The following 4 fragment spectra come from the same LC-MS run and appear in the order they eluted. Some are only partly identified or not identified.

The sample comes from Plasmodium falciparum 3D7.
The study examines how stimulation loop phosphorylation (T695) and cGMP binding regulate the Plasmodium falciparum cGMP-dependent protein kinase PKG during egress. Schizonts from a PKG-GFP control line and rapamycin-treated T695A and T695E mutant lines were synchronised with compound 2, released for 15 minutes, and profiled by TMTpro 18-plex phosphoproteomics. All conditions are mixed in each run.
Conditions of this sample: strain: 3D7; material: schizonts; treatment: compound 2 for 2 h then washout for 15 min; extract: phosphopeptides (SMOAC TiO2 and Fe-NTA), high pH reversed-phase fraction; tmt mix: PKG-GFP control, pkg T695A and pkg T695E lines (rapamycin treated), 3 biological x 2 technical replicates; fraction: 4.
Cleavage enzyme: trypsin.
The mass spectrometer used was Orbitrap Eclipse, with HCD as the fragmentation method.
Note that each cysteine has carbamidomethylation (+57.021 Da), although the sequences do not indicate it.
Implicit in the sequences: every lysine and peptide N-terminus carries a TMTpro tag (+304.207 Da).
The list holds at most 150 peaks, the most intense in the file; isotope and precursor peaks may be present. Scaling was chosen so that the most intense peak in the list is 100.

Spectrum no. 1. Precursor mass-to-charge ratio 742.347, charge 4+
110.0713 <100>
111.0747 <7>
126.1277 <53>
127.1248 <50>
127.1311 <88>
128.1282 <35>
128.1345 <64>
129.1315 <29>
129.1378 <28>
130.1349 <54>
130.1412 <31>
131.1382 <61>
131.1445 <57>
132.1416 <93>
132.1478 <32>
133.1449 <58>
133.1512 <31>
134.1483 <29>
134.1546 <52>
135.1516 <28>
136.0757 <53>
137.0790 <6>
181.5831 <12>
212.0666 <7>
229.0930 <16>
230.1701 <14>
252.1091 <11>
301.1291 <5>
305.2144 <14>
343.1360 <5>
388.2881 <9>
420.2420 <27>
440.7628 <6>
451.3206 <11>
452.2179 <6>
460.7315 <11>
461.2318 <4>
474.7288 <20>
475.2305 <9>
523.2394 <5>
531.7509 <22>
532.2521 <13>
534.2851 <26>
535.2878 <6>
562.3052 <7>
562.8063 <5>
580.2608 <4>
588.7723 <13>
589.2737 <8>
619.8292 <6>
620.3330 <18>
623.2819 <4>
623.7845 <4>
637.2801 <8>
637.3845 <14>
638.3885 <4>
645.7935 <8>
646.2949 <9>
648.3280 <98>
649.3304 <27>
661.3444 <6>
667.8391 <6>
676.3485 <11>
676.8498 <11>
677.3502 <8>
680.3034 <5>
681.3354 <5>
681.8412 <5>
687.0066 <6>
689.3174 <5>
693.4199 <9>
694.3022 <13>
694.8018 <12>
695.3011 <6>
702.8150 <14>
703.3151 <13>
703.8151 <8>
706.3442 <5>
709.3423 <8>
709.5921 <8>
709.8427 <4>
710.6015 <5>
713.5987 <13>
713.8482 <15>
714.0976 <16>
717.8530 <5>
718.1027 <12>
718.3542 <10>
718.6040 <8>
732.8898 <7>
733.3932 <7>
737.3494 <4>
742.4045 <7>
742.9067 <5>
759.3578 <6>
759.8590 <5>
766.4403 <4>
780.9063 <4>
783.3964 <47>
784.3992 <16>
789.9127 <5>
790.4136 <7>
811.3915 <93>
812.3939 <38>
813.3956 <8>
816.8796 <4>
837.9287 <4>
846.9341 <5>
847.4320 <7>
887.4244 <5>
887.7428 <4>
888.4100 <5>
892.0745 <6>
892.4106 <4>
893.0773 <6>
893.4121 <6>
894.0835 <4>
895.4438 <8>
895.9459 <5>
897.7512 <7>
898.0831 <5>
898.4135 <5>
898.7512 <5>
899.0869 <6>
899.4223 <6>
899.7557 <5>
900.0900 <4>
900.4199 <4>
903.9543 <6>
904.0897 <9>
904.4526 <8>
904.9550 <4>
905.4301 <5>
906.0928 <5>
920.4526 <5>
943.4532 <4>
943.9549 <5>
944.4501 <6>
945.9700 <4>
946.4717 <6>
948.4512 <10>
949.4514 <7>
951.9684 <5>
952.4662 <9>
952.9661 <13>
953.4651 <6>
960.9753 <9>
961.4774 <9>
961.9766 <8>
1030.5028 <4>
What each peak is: 451.3206 [y1] | 637.3845 [y3] | 440.7628 [y5++] | 420.2420 [b1] | 534.2851 [b2] | 648.3280 [b3] | 811.3915 [b4] | 948.4512 [b5] | 474.7288 [b5++] | 531.7509 [b6++] | 588.7723 [b7++] | 645.7935 [b8++] | 702.8150 [b9++] | 759.3578 [b10++] | 562.3052 [y8-H3PO4++] | 676.3485 [y10-H3PO4++] | 732.8898 [y11-H3PO4++] | 789.9127 [y12-H3PO4++] | 846.9341 [y13-H3PO4++] | 903.9543 [y14-H3PO4++] | 960.9753 [y15-H3PO4++] | 523.2394 [b6-NH3++] | 580.2608 [b7-NH3++] | 637.2801 [b8-NH3++] | 694.3022 [b9-NH3++] | 620.3330 [a3] | 783.3964 [a4] | 920.4526 [a5] | 717.8530 [precursor-H3PO4++++] | 229.0930 [int(NN)] | 252.1091 [int(HN)] | 301.1291 [int(YH)] | 343.1360 [int(NNN)] | 110.0713 [imm(H)] | 136.0757 [imm(Y)] | 305.2144 [whole tag] | 126.1277 [tag reporter] | 127.1248 [tag reporter] | 127.1311 [tag reporter] | 128.1282 [tag reporter] | 128.1345 [tag reporter] | 129.1315 [tag reporter] | 129.1378 [tag reporter] | 130.1349 [tag reporter] | 130.1412 [tag reporter] | 131.1382 [tag reporter] | 131.1445 [tag reporter] | 132.1416 [tag reporter] | 132.1478 [tag reporter] | 133.1449 [tag reporter] | 133.1512 [tag reporter] | 134.1483 [tag reporter] | 134.1546 [tag reporter] | 135.1516 [tag reporter] | 111.0747 [imm(H) M+1] | 137.0790 [imm(Y) M+1] | 475.2305 [b5++ M+1] | 532.2521 [b6++ M+1] | 535.2878 [b2 M+1] | 562.8063 [y8-H3PO4++ M+1] | 589.2737 [b7++ M+1] | 638.3885 [y3 M+1] | 646.2949 [b8++ M+1] | 649.3304 [b3 M+1] | 676.8498 [y10-H3PO4++ M+1] | 677.3502 [y10-H3PO4++ M+2] | 694.8018 [b9-NH3++ M+1] | 695.3011 [b9-NH3++ M+2] | 703.3151 [b9++ M+1] | 703.8151 [b9++ M+2] | 718.1027 [precursor-H3PO4++++ M+1] | 718.3542 [precursor-H3PO4++++ M+2] | 718.6040 [precursor-H3PO4++++ M+3] | 733.3932 [y11-H3PO4++ M+1] | 759.8590 [b10++ M+1] | 784.3992 [a4 M+1] | 790.4136 [y12-H3PO4++ M+1] | 812.3939 [b4 M+1] | 813.3956 [b4 M+2] | 847.4320 [y13-H3PO4++ M+1] | 904.4526 [y14-H3PO4++ M+1] | 904.9550 [y14-H3PO4++ M+2] | 949.4514 [b5 M+1] | 961.4774 [y15-H3PO4++ M+1] | 961.9766 [y15-H3PO4++ M+2]
Putative peptide: DNNYHNNNNINNSSS[Phospho]SRGEK, unlikely, 30%; alternatively DNNYHNNNNINNSS[Phospho]SSRGEK, unlikely, 30%; alternatively DNNYHNNNNINNS[Phospho]SSSRGEK, unlikely, 30%; alternatively DNNYHNNNNINNSSSS[Phospho]RGEK, unlikely, 5%

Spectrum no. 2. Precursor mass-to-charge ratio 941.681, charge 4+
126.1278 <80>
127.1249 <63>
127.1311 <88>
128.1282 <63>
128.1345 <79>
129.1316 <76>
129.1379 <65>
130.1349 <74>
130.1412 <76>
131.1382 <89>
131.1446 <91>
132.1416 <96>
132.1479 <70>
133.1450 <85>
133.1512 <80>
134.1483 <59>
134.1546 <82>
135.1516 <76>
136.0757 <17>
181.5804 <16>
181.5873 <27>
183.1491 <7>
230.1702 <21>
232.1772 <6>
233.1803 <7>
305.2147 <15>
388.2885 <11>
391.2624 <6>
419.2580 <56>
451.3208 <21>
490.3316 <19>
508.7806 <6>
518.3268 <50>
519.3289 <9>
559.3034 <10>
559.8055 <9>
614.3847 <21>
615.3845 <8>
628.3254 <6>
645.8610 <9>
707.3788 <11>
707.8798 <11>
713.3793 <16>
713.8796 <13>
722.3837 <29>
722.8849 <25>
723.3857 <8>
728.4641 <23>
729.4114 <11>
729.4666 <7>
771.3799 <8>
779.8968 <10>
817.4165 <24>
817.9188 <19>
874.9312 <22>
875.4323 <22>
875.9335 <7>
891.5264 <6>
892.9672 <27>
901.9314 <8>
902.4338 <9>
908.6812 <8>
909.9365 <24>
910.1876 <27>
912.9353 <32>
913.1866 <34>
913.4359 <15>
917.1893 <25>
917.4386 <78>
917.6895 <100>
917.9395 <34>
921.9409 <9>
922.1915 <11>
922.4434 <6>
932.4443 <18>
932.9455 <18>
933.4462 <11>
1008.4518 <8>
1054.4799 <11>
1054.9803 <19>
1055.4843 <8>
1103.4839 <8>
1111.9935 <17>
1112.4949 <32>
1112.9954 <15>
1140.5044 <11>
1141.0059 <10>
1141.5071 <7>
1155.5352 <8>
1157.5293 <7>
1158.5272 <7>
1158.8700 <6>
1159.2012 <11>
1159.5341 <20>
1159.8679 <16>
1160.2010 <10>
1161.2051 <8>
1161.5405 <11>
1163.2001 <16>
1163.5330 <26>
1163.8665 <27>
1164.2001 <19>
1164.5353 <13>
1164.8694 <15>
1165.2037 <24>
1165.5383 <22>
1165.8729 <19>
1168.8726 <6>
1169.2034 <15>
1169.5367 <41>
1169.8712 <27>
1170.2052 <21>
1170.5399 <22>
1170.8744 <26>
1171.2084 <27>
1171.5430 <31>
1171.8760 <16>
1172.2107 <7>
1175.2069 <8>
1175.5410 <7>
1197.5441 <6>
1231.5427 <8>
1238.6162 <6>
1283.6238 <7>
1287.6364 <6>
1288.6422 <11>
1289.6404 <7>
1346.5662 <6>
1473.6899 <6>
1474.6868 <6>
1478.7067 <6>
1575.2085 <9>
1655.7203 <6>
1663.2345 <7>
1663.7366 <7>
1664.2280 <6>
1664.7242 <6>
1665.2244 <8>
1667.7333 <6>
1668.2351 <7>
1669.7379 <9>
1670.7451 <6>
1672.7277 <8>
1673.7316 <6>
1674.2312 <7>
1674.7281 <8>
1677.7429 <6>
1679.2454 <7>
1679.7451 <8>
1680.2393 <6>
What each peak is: 451.3208 [y1] | 614.3847 [y2] | 729.4114 [y3] | 508.7806 [y5++] | 559.3034 [y6++] | 771.3799 [y10++] | 419.2580 [b1] | 518.3268 [b2] | 728.4641 [b4] | 891.5264 [b5] | 645.8610 [b8++] | 817.4165 [b11++] | 874.9312 [b12++] | 932.4443 [b13++] | 1054.4799 [b15++] | 1111.9935 [b16++] | 1140.5044 [b17++] | 722.3837 [y10-H3PO4++] | 779.8968 [y11-H3PO4++] | 901.9314 [y13-H3PO4++] | 1103.4839 [b16-NH3++] | 391.2624 [a1] | 490.3316 [a2] | 917.1893 [precursor-H3PO4++++] | 136.0757 [imm(Y)] | 305.2147 [whole tag] | 126.1278 [tag reporter] | 127.1249 [tag reporter] | 127.1311 [tag reporter] | 128.1282 [tag reporter] | 128.1345 [tag reporter] | 129.1316 [tag reporter] | 129.1379 [tag reporter] | 130.1349 [tag reporter] | 130.1412 [tag reporter] | 131.1382 [tag reporter] | 131.1446 [tag reporter] | 132.1416 [tag reporter] | 132.1479 [tag reporter] | 133.1450 [tag reporter] | 133.1512 [tag reporter] | 134.1483 [tag reporter] | 134.1546 [tag reporter] | 135.1516 [tag reporter] | 519.3289 [b2 M+1] | 559.8055 [y6++ M+1] | 615.3845 [y2 M+1] | 722.8849 [y10-H3PO4++ M+1] | 723.3857 [y10-H3PO4++ M+2] | 729.4666 [b4 M+1] | 817.9188 [b11++ M+1] | 875.4323 [b12++ M+1] | 875.9335 [b12++ M+2] | 902.4338 [y13-H3PO4++ M+1] | 917.4386 [precursor-H3PO4++++ M+1] | 917.6895 [precursor-H3PO4++++ M+2] | 917.9395 [precursor-H3PO4++++ M+3] | 932.9455 [b13++ M+1] | 933.4462 [b13++ M+2] | 1054.9803 [b15++ M+1] | 1055.4843 [b15++ M+2] | 1112.4949 [b16++ M+1] | 1112.9954 [b16++ M+2] | 1141.0059 [b17++ M+1] | 1141.5071 [b17++ M+2]
Putative peptide: NVPLYNERNNDDDEDDGISS[Phospho]TMRDYK, possible, 60%; alternatively NVPLYNERNNDDDEDDGIS[Phospho]STMRDYK, unlikely, 35%

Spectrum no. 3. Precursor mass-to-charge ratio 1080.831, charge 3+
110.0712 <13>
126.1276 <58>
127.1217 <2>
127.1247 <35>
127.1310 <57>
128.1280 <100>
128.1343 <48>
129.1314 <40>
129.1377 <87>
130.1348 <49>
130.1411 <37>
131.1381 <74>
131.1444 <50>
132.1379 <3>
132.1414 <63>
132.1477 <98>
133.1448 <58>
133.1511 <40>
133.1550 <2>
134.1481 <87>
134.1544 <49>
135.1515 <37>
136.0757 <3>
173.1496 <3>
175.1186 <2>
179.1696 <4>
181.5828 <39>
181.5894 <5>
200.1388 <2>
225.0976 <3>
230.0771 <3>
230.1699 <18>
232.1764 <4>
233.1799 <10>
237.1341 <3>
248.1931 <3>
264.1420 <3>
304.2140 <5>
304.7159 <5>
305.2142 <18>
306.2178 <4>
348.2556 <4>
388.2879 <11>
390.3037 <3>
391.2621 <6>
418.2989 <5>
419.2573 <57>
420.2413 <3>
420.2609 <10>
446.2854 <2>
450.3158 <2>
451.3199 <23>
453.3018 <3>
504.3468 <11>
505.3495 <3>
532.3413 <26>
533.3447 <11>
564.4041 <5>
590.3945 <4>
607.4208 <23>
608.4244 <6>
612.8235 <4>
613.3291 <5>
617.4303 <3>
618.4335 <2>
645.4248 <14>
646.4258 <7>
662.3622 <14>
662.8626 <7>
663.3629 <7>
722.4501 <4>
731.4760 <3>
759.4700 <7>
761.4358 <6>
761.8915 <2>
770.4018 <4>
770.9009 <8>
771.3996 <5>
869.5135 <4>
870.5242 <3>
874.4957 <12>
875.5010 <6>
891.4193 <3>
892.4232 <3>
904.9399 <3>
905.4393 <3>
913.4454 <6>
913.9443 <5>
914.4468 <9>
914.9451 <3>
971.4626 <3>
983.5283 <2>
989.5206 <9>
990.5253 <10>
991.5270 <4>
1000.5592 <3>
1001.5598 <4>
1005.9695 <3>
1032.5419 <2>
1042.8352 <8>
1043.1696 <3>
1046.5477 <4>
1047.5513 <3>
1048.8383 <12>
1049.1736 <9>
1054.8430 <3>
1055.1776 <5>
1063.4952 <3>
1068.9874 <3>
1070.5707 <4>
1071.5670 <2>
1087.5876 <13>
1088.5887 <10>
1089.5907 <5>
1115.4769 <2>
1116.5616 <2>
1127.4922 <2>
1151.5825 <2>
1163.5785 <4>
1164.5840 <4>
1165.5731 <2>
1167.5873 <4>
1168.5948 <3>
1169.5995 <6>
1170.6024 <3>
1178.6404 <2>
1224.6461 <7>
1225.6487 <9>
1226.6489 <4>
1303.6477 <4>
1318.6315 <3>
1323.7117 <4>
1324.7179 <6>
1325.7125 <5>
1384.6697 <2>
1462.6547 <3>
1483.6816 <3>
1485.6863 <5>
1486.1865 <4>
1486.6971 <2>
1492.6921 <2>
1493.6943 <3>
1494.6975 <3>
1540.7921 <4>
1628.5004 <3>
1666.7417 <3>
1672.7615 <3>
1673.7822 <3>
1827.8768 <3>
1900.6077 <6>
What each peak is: 451.3199 [y1] | 607.4208 [y2] | 304.2140 [y2++] | 722.4501 [y3] | 869.5135 [y4] | 1000.5592 [y5] | 1087.5876 [y6] | 1224.6461 [y7] | 612.8235 [y7++] | 1323.7117 [y8] | 662.3622 [y8++] | 770.4018 [y10++] | 913.4454 [y13++] | 419.2573 [b1] | 532.3413 [b2] | 645.4248 [b3] | 759.4700 [b4] | 874.4957 [b5] | 989.5206 [b6] | 1046.5477 [b7] | 590.3945 [y2-NH3] | 983.5283 [y5-NH3] | 1070.5707 [y6-NH3] | 761.8915 [y10-NH3++] | 904.9399 [y13-NH3++] | 391.2621 [a1] | 504.3468 [a2] | 617.4303 [a3] | 731.4760 [a4] | 225.0976 [int(HS)] | 230.0771 [int(ND)] | 237.1341 [int(VH)] | 110.0712 [imm(H)] | 305.2142 [whole tag] | 126.1276 [tag reporter] | 127.1217 [tag reporter] | 127.1247 [tag reporter] | 127.1310 [tag reporter] | 128.1280 [tag reporter] | 128.1343 [tag reporter] | 129.1314 [tag reporter] | 129.1377 [tag reporter] | 130.1348 [tag reporter] | 130.1411 [tag reporter] | 131.1381 [tag reporter] | 131.1444 [tag reporter] | 132.1379 [tag reporter] | 132.1414 [tag reporter] | 132.1477 [tag reporter] | 133.1448 [tag reporter] | 133.1511 [tag reporter] | 133.1550 [tag reporter] | 134.1481 [tag reporter] | 134.1544 [tag reporter] | 135.1515 [tag reporter] | 306.2178 [whole tag M+1] | 420.2609 [b1 M+1] | 505.3495 [a2 M+1] | 533.3447 [b2 M+1] | 608.4244 [y2 M+1] | 613.3291 [y7++ M+1] | 618.4335 [a3 M+1] | 646.4258 [b3 M+1] | 662.8626 [y8++ M+1] | 663.3629 [y8++ M+2] | 870.5242 [y4 M+1] | 875.5010 [b5 M+1] | 905.4393 [y13-NH3++ M+1] | 913.9443 [y13++ M+1] | 914.4468 [y13++ M+2] | 914.9451 [y13++ M+3] | 990.5253 [b6 M+1] | 991.5270 [b6 M+2] | 1001.5598 [y5 M+1] | 1047.5513 [b7 M+1] | 1071.5670 [y6-NH3 M+1] | 1088.5887 [y6 M+1] | 1089.5907 [y6 M+2] | 1225.6487 [y7 M+1] | 1226.6489 [y7 M+2] | 1324.7179 [y8 M+1] | 1325.7125 [y8 M+2]
Putative peptide: NILNDDGSS[Phospho]DGNDTDVHSMFDRK, possible, 55%; alternatively NILNDDGS[Phospho]SDGNDTDVHSMFDRK, possible, 40%

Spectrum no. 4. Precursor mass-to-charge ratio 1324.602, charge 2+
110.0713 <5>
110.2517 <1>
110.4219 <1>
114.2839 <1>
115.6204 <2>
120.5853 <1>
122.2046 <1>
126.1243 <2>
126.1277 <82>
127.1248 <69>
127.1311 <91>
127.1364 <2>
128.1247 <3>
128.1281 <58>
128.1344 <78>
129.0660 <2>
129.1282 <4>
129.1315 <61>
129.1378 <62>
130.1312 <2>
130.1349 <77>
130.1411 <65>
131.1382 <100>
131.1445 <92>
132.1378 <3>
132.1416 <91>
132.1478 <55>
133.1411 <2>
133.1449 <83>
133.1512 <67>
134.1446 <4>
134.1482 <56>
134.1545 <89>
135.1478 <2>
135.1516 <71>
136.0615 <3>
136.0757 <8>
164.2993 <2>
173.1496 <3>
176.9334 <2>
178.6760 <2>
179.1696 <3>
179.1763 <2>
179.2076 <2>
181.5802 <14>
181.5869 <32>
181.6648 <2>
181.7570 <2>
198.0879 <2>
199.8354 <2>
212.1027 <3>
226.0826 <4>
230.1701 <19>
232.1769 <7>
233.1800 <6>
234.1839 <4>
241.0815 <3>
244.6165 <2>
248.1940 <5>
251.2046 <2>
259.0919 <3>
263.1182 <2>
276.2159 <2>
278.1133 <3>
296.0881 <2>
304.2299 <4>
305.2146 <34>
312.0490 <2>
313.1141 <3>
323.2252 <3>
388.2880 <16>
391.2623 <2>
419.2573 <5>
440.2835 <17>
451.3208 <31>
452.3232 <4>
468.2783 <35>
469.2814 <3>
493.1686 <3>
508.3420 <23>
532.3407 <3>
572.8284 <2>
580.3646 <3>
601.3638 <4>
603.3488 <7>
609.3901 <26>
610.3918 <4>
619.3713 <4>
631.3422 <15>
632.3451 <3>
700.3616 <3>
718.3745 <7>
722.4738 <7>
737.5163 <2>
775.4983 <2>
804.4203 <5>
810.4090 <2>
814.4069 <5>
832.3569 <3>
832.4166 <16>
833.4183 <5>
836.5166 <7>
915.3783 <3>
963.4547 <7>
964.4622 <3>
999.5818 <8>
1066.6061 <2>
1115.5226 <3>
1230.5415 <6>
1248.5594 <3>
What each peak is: 451.3208 [y1] | 508.3420 [y2] | 609.3901 [y3] | 722.4738 [y4] | 836.5166 [y5] | 999.5818 [y6] | 468.2783 [b1] | 631.3422 [b2] | 718.3745 [b3] | 832.4166 [b4] | 963.4547 [b5] | 700.3616 [b3-H2O] | 814.4069 [b4-H2O] | 440.2835 [a1] | 603.3488 [a2] | 804.4203 [a4] | 278.1133 [int(YN)] | 136.0757 [imm(Y)] | 305.2146 [whole tag] | 126.1243 [tag reporter] | 126.1277 [tag reporter] | 127.1248 [tag reporter] | 127.1311 [tag reporter] | 127.1364 [tag reporter] | 128.1247 [tag reporter] | 128.1281 [tag reporter] | 128.1344 [tag reporter] | 129.1282 [tag reporter] | 129.1315 [tag reporter] | 129.1378 [tag reporter] | 130.1312 [tag reporter] | 130.1349 [tag reporter] | 130.1411 [tag reporter] | 131.1382 [tag reporter] | 131.1445 [tag reporter] | 132.1378 [tag reporter] | 132.1416 [tag reporter] | 132.1478 [tag reporter] | 133.1411 [tag reporter] | 133.1449 [tag reporter] | 133.1512 [tag reporter] | 134.1446 [tag reporter] | 134.1482 [tag reporter] | 134.1545 [tag reporter] | 135.1478 [tag reporter] | 135.1516 [tag reporter] | 452.3232 [y1 M+1] | 469.2814 [b1 M+1] | 610.3918 [y3 M+1] | 632.3451 [b2 M+1] | 833.4183 [b4 M+1] | 964.4622 [b5 M+1]
Putative peptide: YYSNMM[Oxidation]S[Phospho]DQEYNITGK, confident, 98%
Chemical formula: C99[13C]14H173N22[15N]4O40PS2 | Calculated mass: 2647.1833 Da | Explained intensity: 88% | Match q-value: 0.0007